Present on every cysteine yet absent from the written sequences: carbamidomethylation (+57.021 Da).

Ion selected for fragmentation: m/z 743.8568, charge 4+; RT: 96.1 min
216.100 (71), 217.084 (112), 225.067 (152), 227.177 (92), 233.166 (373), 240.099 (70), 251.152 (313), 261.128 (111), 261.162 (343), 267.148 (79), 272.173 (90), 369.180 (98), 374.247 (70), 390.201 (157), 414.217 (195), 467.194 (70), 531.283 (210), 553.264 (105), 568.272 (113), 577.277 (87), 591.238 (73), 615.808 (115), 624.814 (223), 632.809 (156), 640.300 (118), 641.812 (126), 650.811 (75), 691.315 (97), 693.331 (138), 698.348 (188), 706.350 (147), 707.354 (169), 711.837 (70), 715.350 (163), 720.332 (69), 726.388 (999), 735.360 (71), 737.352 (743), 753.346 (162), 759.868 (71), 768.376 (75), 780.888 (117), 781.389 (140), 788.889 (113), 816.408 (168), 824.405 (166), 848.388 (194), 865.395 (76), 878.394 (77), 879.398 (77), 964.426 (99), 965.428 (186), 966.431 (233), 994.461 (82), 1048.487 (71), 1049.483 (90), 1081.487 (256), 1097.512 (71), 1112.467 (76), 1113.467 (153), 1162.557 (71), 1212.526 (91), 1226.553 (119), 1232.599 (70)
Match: LHYIGHSQGATTFFALM(ox)SEQPSYNEK [fairly high]
Modifications: oxidation on M17; Formula: C133H194N34O42S; Monoisotopic mass: 2971.3811 Da; Precursor error: +5.7 ppm; Explained intensity: 33%; Bonds covered: 11 of 25; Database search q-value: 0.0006; Organism: Bombyx mori; Residues the ladder does not order: L1-H2, I4-F13, L16-M17, E19-Q20, N24-K26
Peaks accounted for: b2 (251.152), y6^2 (369.180), y3 (390.201), b3 (414.217), y4 (553.264), b12-H2O^2 (624.814), y5 (640.300), b13-H2O^2 (698.348), b13^2 (707.354), y6 (737.352), b14^2 (780.888), b14^2 isotope (781.389), b15^2 (816.408), y7-NH3 (848.388), y8 (994.461), y9 (1081.487)
Further peaks fit a co-eluting peptide: LFLM(ox)SWCPDTAK/2 at m/z 742.85, with b2 (261.162), b3 (374.247), y5 (531.283), y6 (691.315), y8 (964.426)

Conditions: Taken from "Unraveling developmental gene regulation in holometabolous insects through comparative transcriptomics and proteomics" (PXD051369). Taxon: Bombyx mori. Protein digestion was performed with trypsin. MS2 spectra: HCD, acquired on Orbitrap Exploris 480.